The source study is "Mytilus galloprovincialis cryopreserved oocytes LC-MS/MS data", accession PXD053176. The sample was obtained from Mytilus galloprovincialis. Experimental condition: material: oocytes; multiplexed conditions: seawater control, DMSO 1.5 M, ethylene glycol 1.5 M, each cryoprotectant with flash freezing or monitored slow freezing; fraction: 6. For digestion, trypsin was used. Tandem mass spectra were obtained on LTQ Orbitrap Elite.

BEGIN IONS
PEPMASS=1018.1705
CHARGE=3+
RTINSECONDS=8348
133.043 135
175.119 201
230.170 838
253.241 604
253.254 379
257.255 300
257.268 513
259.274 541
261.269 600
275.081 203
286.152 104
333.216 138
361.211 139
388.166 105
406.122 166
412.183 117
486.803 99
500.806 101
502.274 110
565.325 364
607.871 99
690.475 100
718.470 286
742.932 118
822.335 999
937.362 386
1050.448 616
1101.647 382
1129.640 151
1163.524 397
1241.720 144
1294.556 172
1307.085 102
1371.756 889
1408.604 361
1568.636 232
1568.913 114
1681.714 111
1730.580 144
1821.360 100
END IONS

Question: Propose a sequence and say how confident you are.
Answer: (tmt)-MK(tmt)PGQEIELC(cam)NMILDC(cam)C(cam)AQQR (prob. 0.99)

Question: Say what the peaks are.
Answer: 133.043: imm. C(cam) | 175.119: y1 | 230.170: intact tag | 275.081: C(cam)N internal | 286.152: y2-17 | 333.216: a1 | 361.211: b1 | 388.166: LC(cam)N internal | 406.122: C(cam)NM internal | 412.183: PGQE internal | 500.806: b5^2 | 502.274: y4 | 565.325: b6^2 | 690.475: a2 | 718.470: b2 | 742.932: b9^2 | 822.335: y6 | 937.362: y7 | 1050.448: y8 | 1101.647: a6 | 1129.640: b6 | 1163.524: y9 | 1294.556: y10 | 1371.756: b8 | 1408.604: y11 | 1568.636: y12 | 1681.714: y13

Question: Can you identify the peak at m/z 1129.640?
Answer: m/z 1129.640 is b6: the first 6 residues (MKPGQE), charge 1+.

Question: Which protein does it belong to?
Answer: Pre-mRNA-splicing factor CWC22 (MGAL_10B027643, A0A8B6H3T7), residues 1729 to 1749.

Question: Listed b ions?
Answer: b1, b2, b5, b6, b8 and b9.